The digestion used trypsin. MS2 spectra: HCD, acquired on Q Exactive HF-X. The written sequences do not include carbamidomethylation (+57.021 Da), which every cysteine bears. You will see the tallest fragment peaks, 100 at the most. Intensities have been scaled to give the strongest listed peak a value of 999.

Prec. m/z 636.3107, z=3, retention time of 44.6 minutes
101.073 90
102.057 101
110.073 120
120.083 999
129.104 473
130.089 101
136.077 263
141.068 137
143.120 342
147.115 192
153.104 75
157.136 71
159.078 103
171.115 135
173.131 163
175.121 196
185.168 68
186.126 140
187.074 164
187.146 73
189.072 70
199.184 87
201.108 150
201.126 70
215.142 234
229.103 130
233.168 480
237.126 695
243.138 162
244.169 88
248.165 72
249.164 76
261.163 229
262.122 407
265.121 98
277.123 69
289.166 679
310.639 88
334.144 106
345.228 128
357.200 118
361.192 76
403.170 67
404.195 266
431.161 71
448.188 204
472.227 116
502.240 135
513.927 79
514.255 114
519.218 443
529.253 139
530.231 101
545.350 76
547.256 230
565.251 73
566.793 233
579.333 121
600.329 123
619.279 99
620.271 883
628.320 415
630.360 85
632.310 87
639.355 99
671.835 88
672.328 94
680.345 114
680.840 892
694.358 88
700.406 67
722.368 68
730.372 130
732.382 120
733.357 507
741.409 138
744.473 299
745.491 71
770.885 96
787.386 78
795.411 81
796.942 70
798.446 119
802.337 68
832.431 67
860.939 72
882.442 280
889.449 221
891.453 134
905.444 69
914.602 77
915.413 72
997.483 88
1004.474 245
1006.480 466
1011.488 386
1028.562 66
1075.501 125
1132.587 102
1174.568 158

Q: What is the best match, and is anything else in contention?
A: ADFNVPMKDGVITN(deam)DNR, almost certain

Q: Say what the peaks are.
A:
120.083  immonium F
159.078  a2
175.121  y1
187.074  b2
187.146  internal IT-CO
201.108  internal PM-CO
215.142  internal IT
229.103  internal PM
262.122  internal FN
289.166  y2
310.639  y5^2
334.144  b3
357.200  internal PMK
361.192  internal FNV
404.195  y3
431.161  b4-NH3
448.188  b4
472.227  internal PMKD
519.218  y4
529.253  internal PMKDG
530.231  b5-NH3
547.256  b5
566.793  y10^2
620.271  y5
628.320  internal PMKDGV
632.310  y11^2
671.835  y12-H2O^2
672.328  y12-NH3^2
680.840  y12^2
730.372  y13^2
733.357  y6
832.431  y7
889.449  y8
1004.474  y9
1075.501  b10
1174.568  b11

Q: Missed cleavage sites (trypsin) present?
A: 1 (after K8).